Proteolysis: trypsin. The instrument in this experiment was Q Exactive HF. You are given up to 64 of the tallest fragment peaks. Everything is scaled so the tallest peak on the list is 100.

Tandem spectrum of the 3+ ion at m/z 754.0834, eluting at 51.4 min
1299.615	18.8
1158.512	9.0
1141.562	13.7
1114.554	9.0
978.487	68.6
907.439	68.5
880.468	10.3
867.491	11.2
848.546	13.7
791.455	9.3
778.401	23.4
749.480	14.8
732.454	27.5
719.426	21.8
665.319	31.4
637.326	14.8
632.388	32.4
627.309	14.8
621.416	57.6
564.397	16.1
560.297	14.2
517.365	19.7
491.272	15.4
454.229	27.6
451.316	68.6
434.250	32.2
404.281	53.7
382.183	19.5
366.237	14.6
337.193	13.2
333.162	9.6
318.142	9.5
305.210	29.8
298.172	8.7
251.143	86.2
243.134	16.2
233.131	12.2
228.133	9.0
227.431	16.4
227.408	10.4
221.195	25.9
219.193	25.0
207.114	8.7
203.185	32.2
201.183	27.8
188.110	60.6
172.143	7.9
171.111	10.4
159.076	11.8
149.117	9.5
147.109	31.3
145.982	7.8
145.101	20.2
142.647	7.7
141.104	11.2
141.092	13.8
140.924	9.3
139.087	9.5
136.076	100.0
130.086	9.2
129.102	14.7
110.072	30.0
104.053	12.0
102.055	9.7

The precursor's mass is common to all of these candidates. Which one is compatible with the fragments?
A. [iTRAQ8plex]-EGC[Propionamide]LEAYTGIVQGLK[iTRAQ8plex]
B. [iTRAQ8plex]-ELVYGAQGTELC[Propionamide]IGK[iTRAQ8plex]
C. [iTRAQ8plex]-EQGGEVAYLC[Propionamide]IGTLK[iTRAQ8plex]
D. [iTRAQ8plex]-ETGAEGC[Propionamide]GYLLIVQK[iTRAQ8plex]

A
Matched ions (b and y): 13 for A, 3 for B, 3 for C and 2 for D.

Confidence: very likely
Explained peaks:
451.32  y1
564.40  y2
621.42  y3
749.48  y4
848.55  y5
434.25  b1
491.27  b2
665.32  b3
778.40  b4
907.44  b5
978.49  b6
1141.56  b7
1299.62  b9
732.45  y4-17
637.33  a3
102.06  imm(E)
136.08  imm(Y)
305.21  whole tag